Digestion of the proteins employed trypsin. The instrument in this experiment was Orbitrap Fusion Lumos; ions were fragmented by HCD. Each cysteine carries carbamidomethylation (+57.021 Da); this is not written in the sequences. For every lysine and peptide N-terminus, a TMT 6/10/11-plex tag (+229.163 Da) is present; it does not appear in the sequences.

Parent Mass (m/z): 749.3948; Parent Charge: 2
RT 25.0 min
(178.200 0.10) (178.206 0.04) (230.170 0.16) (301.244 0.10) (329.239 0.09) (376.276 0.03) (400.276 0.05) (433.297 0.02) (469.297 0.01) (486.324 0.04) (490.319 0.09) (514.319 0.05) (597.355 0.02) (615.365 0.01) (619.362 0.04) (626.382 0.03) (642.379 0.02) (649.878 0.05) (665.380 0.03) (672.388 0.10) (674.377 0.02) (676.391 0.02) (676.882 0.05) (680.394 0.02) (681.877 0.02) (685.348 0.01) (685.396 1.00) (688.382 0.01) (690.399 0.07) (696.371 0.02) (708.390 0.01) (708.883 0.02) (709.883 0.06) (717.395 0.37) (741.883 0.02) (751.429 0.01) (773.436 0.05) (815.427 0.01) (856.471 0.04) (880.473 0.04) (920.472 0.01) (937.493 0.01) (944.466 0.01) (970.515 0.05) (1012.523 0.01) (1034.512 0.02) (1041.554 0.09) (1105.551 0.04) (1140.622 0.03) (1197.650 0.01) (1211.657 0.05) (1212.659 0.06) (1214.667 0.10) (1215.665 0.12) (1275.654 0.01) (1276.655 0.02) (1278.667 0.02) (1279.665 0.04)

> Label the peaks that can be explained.
y1 +K = 376.28, y2 +G = 433.30, y3 +G = 490.32, y4 +E = 619.36, y5 +A = 690.40, b1 +V = 329.24, b2 +A = 400.28, b3 +N = 514.32, y5-H2O = 672.39, y6-CH4SO = 773.44, y7-CH4SO = 920.47, y8-CH4SO = 1034.51, y9-CH4SO = 1105.55, b4-CH4SO = 597.36, b6-CH4SO = 815.43, b7-CH4SO = 944.47, a1 = 301.24, a3 = 486.32, precursor-CH4SO 2+ = 717.40, tag ion = 230.17

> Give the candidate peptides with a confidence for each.
VANM(+15.99)M(+15.99)AEGGK
Chance of being right: 0.99